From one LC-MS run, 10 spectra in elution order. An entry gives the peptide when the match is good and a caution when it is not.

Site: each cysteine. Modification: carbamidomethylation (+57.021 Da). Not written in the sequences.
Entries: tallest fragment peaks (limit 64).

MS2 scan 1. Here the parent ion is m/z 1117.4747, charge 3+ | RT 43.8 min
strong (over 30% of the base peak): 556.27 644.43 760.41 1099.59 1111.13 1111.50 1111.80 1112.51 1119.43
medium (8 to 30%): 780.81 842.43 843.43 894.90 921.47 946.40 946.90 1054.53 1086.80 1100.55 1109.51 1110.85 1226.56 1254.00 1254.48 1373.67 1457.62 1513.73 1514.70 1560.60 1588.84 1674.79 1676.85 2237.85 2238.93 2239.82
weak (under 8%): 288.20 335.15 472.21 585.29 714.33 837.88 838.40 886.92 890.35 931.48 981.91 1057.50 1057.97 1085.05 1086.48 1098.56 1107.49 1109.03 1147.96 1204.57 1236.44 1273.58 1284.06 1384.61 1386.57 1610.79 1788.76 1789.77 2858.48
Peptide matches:
* CFNCAECHRPLDSMLACDGPDKEIHCR as its M+2 isotope, confident, 99%
Labelled peaks: 335.15 (y2 +CR), 472.21 (y3 +H), 585.29 (y4 +I), 714.33 (y5 +E), 842.43 (y6 +K), 1054.53 (y8 +PD), 556.27 (y9²⁺ +G), 1226.56 (y10 +D), 1386.57 (y11 +C), 1457.62 (y12 +A), 1788.76 (y15 +SML), 894.90 (y15²⁺), 1057.50 (y18²⁺ +PLD), 1284.06 (y21²⁺ +CHR), 1560.60 (b12), 780.81 (b12²⁺), 946.40 (b15²⁺ +SML), 981.91 (b16²⁺ +A), 2237.85 (b18 +CD), 1119.43 (b18²⁺), 1147.96 (b19²⁺ +G), 1254.00 (b21²⁺ +PD), 1111.13 (p-NH3³⁺), 946.90 (b15²⁺ 13C), 1789.77 (y15 13C)

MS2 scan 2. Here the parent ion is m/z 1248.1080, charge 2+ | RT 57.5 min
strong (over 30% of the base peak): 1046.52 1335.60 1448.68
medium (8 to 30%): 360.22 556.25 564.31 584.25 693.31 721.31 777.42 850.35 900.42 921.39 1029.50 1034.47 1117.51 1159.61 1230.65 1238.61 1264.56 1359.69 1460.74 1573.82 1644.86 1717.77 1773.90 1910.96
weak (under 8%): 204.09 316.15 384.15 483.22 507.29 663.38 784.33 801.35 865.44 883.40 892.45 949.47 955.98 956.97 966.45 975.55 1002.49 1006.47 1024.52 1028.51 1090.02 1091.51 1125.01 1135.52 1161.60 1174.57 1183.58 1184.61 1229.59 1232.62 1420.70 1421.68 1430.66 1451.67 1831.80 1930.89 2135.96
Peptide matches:
* SVEMHHEALTEALPGDNVGFNVK as its M+1 isotope, confident, 99%
Labelled peaks: 360.22 (y3 +NVK), 507.29 (y4 +F), 564.31 (y5 +G), 663.38 (y6 +V), 777.42 (y7 +N), 892.45 (y8 +D), 949.47 (y9 +G), 1046.52 (y10 +P), 1159.61 (y11 +L), 1230.65 (y12 +A), 1359.69 (y13 +E), 1460.74 (y14 +T), 1573.82 (y15 +L), 1644.86 (y16 +A), 1773.90 (y17 +E), 1910.96 (y18 +H), 955.98 (y18²⁺), 1024.52 (y19²⁺ +H), 1090.02 (y20²⁺ +M), 316.15 (b3 +SVE), 584.25 (b5 +MH), 721.31 (b6 +H), 850.35 (b7 +E), 921.39 (b8 +A), 1034.47 (b9 +L), 1135.52 (b10 +T), 1264.56 (b11 +E), 1335.60 (b12 +A), 1448.68 (b13 +L), 1717.77 (b16 +PGD), 1930.89 (b18 +NV), 1125.01 (b21²⁺ +GFN), 1028.51 (y10-H2O), 1029.50 (y10-NH3), 1117.51 (b10-H2O), 1430.66 (b13-H2O), 556.25 (a5), 693.31 (a6), 384.15 (internal PGDN), 483.22 (internal PGDNV)

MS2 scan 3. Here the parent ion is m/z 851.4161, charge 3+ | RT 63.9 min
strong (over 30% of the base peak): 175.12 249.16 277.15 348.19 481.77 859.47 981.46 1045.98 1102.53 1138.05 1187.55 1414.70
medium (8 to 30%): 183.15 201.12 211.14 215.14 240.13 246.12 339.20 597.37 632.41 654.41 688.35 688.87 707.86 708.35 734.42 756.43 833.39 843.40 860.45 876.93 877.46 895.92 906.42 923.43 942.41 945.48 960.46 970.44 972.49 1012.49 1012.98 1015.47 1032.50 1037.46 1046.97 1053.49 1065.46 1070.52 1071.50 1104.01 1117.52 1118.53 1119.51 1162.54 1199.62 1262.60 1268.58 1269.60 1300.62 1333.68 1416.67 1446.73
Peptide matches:
* YLALESMCHLATSEFSHEAVKK as its M+1 isotope, fairly confident, 90%
Labelled peaks: 1333.68 (y12), 1446.73 (y13 +L), 981.46 (y17²⁺), 1045.98 (y18²⁺ +E), 1102.53 (y19²⁺ +L), 1138.05 (y20²⁺ +A), 277.15 (b2 +YL), 348.19 (b3 +A), 1037.46 (y18-NH3²⁺), 249.16 (a2)

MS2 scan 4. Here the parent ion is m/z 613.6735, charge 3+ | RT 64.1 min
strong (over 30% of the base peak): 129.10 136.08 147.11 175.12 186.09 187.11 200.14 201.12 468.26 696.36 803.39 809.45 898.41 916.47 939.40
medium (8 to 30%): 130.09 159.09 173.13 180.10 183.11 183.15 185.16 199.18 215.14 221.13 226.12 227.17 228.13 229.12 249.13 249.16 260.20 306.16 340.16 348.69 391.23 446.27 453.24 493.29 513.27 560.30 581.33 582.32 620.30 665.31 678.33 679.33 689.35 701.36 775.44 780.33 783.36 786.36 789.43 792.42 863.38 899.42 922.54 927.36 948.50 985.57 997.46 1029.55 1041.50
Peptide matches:
* DLKPQNLLINENGELK as its M+1 isotope, confident, 99%
Labelled peaks: 147.11 (y1 +K), 260.20 (y2 +L), 446.27 (y4 +GE), 560.30 (y5 +N), 689.35 (y6 +E), 803.39 (y7 +N), 916.47 (y8 +I), 1029.55 (y9 +L), 229.12 (b2 +DL), 582.32 (b5 +KPQ), 696.36 (b6 +N), 348.69 (b6²⁺), 809.45 (b7 +L), 922.54 (b8 +L), 129.10 (y1-H2O), 130.09 (y1-NH3), 786.36 (y7-NH3), 679.33 (b6-NH3), 792.42 (b7-NH3), 201.12 (a2), 340.16 (internal PQN), 453.24 (internal PQNL), 468.26 (internal KPQN)

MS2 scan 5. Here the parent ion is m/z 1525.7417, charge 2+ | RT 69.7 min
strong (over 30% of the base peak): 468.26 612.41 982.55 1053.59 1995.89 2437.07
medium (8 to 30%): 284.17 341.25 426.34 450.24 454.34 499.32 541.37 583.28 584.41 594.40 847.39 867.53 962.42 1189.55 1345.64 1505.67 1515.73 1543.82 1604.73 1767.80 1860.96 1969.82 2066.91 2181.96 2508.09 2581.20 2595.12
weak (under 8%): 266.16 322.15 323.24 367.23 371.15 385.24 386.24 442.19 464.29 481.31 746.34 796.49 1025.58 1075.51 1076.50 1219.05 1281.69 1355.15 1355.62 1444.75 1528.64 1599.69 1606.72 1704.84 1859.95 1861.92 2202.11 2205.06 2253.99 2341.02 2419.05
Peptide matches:
* KVIISAPSADAPMYVCGVNLDTYDPSHK as its M+2 isotope, confident, 99%
Labelled peaks: 284.17 (y2 +HK), 468.26 (y4 +PS), 583.28 (y5 +D), 746.34 (y6 +Y), 847.39 (y7 +T), 962.42 (y8 +D), 1075.51 (y9 +L), 1189.55 (y10 +N), 1345.64 (y12 +GV), 1505.67 (y13 +C), 1604.73 (y14 +V), 1767.80 (y15 +Y), 1995.89 (y17 +PM), 2066.91 (y18 +A), 2181.96 (y19 +D), 2437.07 (y22 +PSA), 1219.05 (y22²⁺), 2508.09 (y23 +A), 2595.12 (y24 +S), 341.25 (b3 +KVI), 454.34 (b4 +I), 541.37 (b5 +S), 612.41 (b6 +A), 796.49 (b8 +PS), 867.53 (b9 +A), 982.55 (b10 +D), 1053.59 (b11 +A), 1281.69 (b13 +PM), 1444.75 (b14 +Y), 1543.82 (b15 +V), 1859.95 (b18 +CGV), 2202.11 (b21 +NLD), 2581.20 (b24 +TYD), 266.16 (y2-H2O), 450.24 (y4-H2O), 2419.05 (y22-H2O), 323.24 (b3-H2O), 594.40 (b6-H2O), 426.34 (a4), 584.41 (a6), 1515.73 (p-H2O²⁺), 322.15 (internal PSH), 371.15 (internal PSAD), 385.24 (internal IISA), 442.19 (internal PSADA), 1860.96 (b18 13C)

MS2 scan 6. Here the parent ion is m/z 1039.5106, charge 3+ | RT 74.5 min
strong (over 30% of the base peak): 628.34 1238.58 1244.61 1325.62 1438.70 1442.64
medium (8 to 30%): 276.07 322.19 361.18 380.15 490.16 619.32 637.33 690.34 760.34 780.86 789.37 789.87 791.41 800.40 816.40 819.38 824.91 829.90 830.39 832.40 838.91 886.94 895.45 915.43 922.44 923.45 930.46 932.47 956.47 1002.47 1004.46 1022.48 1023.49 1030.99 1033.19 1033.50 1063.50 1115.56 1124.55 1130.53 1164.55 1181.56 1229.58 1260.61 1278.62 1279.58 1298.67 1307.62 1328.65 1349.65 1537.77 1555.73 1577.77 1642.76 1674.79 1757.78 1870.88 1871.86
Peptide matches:
* CDVDIRKDLYANNVLSGGTTMYPGIADR as its M+2 isotope, confident, 99%
Labelled peaks: 361.18 (y3 +ADR), 628.34 (y6 +PGI), 791.41 (y7 +Y), 922.44 (y8 +M), 1023.49 (y9 +T), 1124.55 (y10 +T), 1181.56 (y11 +G), 1238.58 (y12 +G), 1325.62 (y13 +S), 1438.70 (y14 +L), 1537.77 (y15 +V), 276.07 (b2 +CD), 490.16 (b4 +VD), 1002.47 (b8), 1115.56 (b9 +L), 1278.62 (b10 +Y), 1349.65 (b11 +A), 789.37 (b13²⁺ +NN), 838.91 (b14²⁺ +V), 895.45 (b15²⁺ +L), 1164.55 (y11-NH3), 1307.62 (y13-H2O), 1260.61 (b10-H2O), 780.86 (b13-NH3²⁺), 829.90 (b14-H2O²⁺), 830.39 (b14-NH3²⁺), 886.94 (b15-NH3²⁺), 930.46 (b16-NH3²⁺), 789.87 (b13²⁺ 13C)

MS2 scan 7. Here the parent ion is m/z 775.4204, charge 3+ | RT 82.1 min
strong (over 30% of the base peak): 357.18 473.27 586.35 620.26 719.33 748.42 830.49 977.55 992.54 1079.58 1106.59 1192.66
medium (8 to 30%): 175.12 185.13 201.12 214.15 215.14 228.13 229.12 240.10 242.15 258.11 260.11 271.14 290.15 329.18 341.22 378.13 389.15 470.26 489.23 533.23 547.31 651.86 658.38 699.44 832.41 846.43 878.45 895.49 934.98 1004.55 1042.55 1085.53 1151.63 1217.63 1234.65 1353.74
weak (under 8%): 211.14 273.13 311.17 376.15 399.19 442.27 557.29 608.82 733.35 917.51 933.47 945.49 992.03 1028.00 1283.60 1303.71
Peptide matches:
* LNIIIVAEGALDRN[+0.9840]GDPITAEK as its M+1 isotope, doubtful, 20%
* LNIIIVAEGALDRNGDPITAEK as its M+2 isotope, doubtful, 15%
* LN[+0.9840]IIIVAEGALDRNGDPITAEK as its M+1 isotope, doubtful, 10%
Labelled peaks (best match): 658.38 (y6), 992.03 (y19²⁺), 228.13 (b2 +LN), 341.22 (b3 +I), 329.18 (y3-H2O), 992.54 (y19²⁺ 13C)

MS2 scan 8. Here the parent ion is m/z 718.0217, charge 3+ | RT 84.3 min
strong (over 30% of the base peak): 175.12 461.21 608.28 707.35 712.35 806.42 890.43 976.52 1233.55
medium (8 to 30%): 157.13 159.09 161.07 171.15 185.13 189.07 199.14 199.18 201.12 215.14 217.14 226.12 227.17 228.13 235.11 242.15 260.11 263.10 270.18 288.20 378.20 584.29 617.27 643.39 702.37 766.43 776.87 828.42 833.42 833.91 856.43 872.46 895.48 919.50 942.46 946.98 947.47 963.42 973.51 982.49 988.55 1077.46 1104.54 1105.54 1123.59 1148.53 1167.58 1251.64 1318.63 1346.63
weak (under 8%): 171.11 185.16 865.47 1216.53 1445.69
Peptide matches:
* GMALNLEPDNVGIVVFGNDR and a sodium ion in place of a proton (+21.982 Da), position not fixed by the fragments, fairly confident, 90%
Labelled peaks: 175.12 (y1 +R), 461.21 (y4 +GND), 608.28 (y5 +F), 707.35 (y6 +V), 806.42 (y7 +V), 919.50 (y8 +I), 976.52 (y9 +G), 776.87 (y14²⁺), 890.43 (y16²⁺ +NL), 946.98 (y17²⁺ +L), 982.49 (y18²⁺ +A), 189.07 (b2 +GM), 260.11 (b3 +A), 963.42 (b9), 1077.46 (b10 +N), 1233.55 (b12 +VG), 1346.63 (b13 +I), 1445.69 (b14 +V), 1216.53 (b12-NH3), 161.07 (a2), 1318.63 (a13), 712.35 (p-NH3³⁺), 157.13 (internal AL-CO), 171.11 (internal GI), 171.15 (internal VV-CO), 185.13 (internal AL), 199.14 (internal VV), 228.13 (internal LN), 270.18 (internal VGI), 947.47 (y17²⁺ 13C)

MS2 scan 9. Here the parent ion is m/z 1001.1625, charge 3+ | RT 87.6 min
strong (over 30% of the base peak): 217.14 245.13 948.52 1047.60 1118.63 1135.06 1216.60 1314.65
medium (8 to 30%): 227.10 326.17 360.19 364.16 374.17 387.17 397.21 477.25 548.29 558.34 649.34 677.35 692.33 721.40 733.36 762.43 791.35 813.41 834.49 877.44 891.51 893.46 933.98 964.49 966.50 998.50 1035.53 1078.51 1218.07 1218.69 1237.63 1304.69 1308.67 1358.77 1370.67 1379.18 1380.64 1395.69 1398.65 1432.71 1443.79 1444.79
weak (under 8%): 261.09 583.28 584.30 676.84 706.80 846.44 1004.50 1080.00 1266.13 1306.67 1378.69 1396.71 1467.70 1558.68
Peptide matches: no confident match

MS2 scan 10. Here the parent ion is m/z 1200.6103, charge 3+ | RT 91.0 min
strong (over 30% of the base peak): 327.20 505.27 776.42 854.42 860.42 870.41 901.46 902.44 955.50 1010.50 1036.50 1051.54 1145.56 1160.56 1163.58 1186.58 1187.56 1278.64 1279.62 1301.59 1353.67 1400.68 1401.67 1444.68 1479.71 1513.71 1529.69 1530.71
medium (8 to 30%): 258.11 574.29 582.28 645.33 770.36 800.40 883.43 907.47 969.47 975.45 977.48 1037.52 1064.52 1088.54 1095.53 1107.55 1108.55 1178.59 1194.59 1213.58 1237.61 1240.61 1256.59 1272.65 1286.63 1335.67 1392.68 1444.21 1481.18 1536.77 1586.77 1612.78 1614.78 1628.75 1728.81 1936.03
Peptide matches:
* LNVVTLASPQLQDLYNWLEVDFHPLELCDR as its M+2 isotope, fairly confident, 90%
Labelled peaks: 902.44 (y7), 1186.58 (y9 +FH), 1301.59 (y10 +D), 1400.68 (y11 +V), 1529.69 (y12 +E), 1444.21 (y23²⁺), 1479.71 (y24²⁺ +A), 1586.77 (y26²⁺ +TL), 327.20 (b3 +LNV), 1279.62 (y20-NH3²⁺)

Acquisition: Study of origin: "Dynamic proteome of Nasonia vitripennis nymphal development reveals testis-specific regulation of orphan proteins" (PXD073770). The sample was sourced from Nasonia vitripennis. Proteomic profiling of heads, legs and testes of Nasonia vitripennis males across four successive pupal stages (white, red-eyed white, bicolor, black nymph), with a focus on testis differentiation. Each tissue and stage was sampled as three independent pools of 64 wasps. Proteins were cut into peptides with trypsin. The experiment used Q Exactive HF as its mass spectrometer.